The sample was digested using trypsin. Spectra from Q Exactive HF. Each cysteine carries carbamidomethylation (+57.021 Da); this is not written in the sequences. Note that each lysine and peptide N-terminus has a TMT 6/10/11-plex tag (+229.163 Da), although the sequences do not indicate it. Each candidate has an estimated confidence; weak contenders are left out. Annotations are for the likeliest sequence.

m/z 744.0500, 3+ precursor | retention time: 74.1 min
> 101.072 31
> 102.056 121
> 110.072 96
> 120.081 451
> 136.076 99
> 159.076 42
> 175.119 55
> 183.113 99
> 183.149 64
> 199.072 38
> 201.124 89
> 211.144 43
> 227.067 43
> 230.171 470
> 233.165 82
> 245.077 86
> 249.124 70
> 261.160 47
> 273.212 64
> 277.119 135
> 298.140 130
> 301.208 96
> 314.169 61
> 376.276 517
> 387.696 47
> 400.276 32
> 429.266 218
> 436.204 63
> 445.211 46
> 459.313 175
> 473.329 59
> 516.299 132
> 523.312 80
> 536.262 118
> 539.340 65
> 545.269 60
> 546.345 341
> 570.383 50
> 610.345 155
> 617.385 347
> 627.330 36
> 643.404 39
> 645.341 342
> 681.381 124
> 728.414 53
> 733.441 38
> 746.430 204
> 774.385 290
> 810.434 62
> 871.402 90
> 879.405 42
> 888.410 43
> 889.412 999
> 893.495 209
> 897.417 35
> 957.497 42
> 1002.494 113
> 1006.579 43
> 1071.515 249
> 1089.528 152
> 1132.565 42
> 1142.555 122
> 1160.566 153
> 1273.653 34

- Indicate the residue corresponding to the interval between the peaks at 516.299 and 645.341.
  For a gap of 129.042, the match is glutamate (E), with residue mass 129.043.

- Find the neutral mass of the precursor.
  2229.128 Da. Working: subtract the proton mass 1.00728 from the m/z, then multiply by 3.

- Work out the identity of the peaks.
  y1 376.276
y2 523.312
y3 610.345
y4 681.381
y6 957.497
b1 301.208
b2 429.266
b3 516.299
b4 645.341
b5 774.385
b6 889.412
b7 1002.494
b8 1089.528
b9 1160.566
b10 1273.653
y2-CH4SO 459.313
y3-CH4SO 546.345
y4-CH4SO 617.385
y5-CH4SO 746.430
y6-CH4SO 893.495
y7-CH4SO 1006.579
b4-H2O 627.330
b6-H2O 871.402
b8-H2O 1071.515
b9-H2O 1142.555
a1 273.212
a9 1132.565
int. SA 159.076
int. LS-H2O 183.113
int. LS 201.124
int. ED-H2O 227.067
int. LF-CO 233.165
int. ED 245.077
int. FE-CO 249.124
int. LF 261.160
int. FE 277.119
immonium Q 101.072
immonium E 102.056
immonium F 120.081
tag ion 230.171

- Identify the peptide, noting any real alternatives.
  {"AQSEEDLSALFEASM(+15.99)K": "very high, 99%"}

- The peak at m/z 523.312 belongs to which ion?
  m/z 523.312, ion y2, the last 2 residues (MK), charge 1+.

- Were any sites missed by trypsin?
  None were missed.

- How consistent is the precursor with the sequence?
  The calculated m/z comes out at 744.0486, for an error of +1.8 ppm.

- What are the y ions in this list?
  y1, y2, y3, y4 and y6.